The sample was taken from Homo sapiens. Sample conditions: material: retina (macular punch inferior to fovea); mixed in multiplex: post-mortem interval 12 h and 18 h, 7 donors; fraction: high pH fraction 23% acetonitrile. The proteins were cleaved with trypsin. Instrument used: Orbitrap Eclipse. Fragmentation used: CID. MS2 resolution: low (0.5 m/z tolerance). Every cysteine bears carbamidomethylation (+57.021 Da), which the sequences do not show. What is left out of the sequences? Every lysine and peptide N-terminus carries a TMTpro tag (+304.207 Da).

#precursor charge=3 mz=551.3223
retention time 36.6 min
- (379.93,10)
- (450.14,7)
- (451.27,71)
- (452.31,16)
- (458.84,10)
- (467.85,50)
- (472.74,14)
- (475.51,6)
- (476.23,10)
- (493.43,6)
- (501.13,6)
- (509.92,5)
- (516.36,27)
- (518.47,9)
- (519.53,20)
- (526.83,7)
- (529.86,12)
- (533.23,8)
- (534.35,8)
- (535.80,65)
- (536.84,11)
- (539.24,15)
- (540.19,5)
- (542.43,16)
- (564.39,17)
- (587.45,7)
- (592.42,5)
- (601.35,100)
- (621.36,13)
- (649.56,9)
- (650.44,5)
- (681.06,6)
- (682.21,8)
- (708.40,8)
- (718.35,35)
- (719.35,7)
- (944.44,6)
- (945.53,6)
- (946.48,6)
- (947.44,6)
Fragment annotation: 451.27 -> y1; 564.39 -> y2; 621.36 -> y3; 708.40 -> y4; 467.85 -> y6^2; 718.35 -> b4; 944.44 -> b6; 472.74 -> b6^2; 516.36 -> b7^2; 601.35 -> b9^2; 458.84 -> y6-18^2; 476.23 -> b2-17; 535.80 -> b8-18^2; 592.42 -> b9-18^2; 452.31 -> y1 iso1; 719.35 -> b4 iso1
Peptide: TSPQPESGIK (prob. 99%)
Modifications: only the fixed ones | Formula: C60[13C]14H124N14[15N]4O23 | Bond coverage: 5 of 9 | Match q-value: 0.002 | Precursor neutral mass: 1650.945 Da | Stretches of unproven order: T1-Q4, P5-E6